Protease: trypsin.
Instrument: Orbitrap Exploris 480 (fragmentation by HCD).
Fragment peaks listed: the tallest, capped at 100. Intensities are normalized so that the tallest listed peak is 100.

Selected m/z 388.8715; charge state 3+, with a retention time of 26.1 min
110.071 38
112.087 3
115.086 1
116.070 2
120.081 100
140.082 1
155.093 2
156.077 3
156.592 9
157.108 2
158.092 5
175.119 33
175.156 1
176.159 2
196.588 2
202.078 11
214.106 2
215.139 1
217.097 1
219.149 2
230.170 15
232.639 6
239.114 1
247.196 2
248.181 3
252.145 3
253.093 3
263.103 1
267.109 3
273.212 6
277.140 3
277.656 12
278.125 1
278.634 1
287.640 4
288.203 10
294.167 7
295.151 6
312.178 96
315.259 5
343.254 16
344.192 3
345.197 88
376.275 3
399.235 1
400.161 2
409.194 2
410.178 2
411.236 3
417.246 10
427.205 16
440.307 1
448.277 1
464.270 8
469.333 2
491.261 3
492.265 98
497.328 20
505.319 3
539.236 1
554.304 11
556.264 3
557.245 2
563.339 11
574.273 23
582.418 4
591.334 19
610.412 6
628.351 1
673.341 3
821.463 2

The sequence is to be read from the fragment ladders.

The precursor has m/z 388.8715 and charge 3+, which gives a neutral mass of 1163.593 Da.

The y series goes from the C-terminus, and its starting value is water plus a proton (19.018):
y1 175.119: +156.101 = R
y2 312.178: +137.059 = H
y3 427.205: +115.027 = D
y4 574.273: +147.068 = F
y5 673.341: +99.068 = V
What remains between the final y ion and the whole peptide (MH+)? 491.26 = possibly D + F, or M + M, after taking off the terminal +229.16

b series, N-terminal end first, starting from the mass of a proton (1.007):
b1 345.197: +344.190 = a mass that would fit D, after taking off the terminal +229.16
b2 492.265: +147.068 = F
b3 591.334: +99.069 = V

From these steps alone: {344.190}FVFDHR.

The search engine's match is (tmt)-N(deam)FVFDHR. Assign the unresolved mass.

The gap of 344.190 is (tmt)-N(deam), calculated 344.190.
Peptide mass: 1163.593 Da (calculated).

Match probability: 99%
Interpreted peaks:
110.07,imm H
112.09,imm R-NH3
120.08,imm F
156.59,y2++
157.11,y1-H2O
158.09,y1-NH3
175.12,y1
214.11,y3++
230.17,intact tag
253.09,DH internal
263.10,FD internal
278.63,y4-H2O++
287.64,y4++
294.17,y2-H2O
295.15,y2-NH3
312.18,y2
345.20,b1
400.16,FDH internal
409.19,y3-H2O
410.18,y3-NH3
427.21,y3
464.27,a2
492.27,b2
556.26,y4-H2O
557.25,y4-NH3
563.34,a3
574.27,y4
591.33,b3
673.34,y5